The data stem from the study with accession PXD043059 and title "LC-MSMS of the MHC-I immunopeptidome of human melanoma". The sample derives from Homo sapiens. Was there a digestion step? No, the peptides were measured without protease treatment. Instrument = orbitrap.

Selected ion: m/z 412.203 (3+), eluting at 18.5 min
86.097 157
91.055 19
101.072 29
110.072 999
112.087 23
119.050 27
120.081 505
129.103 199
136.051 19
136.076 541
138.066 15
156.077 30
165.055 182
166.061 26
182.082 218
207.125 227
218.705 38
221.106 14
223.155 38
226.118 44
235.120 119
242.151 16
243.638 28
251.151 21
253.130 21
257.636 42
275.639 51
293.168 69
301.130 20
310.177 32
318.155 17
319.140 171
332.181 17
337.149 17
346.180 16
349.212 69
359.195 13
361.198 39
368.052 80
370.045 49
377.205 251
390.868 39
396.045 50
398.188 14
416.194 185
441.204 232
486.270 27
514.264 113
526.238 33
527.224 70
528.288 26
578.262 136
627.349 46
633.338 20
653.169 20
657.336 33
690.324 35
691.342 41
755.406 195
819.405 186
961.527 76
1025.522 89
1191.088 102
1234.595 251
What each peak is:
imm. H	110.072
imm. Y	136.076
p	1234.595
b3-CH4SO	377.205
b3	441.204
internal-PH-CO	207.125
y1	182.082
b6-CH4SO	755.406
b6	819.405
y3	416.194
y2	319.140
imm. L/I	86.097
b4	578.262
internal-PH	235.120
b4-CH4SO	514.264
y4-NH3	527.224
b5-CH4SO	627.349
internal-QP	226.118
b5	691.342
p-CH4SO+++	390.868
internal-HI-CO	223.155
y5	657.336
y4-H2O	526.238
imm. Q	101.072
imm. R-NH3	112.087
internal-HI	251.151
y2-H2O	301.130
internal-IQ	242.151
b5++	346.180
b3++	221.106
ID: RM[Oxidation]HHIQPHY (99%)
Modified residues: oxidation on M2 | Calculated monoisotopic mass: 1233.5825 Da | Intensity explained: 68% | Protein's organism: Homo sapiens | Residues whose order the peaks leave open: R1-H3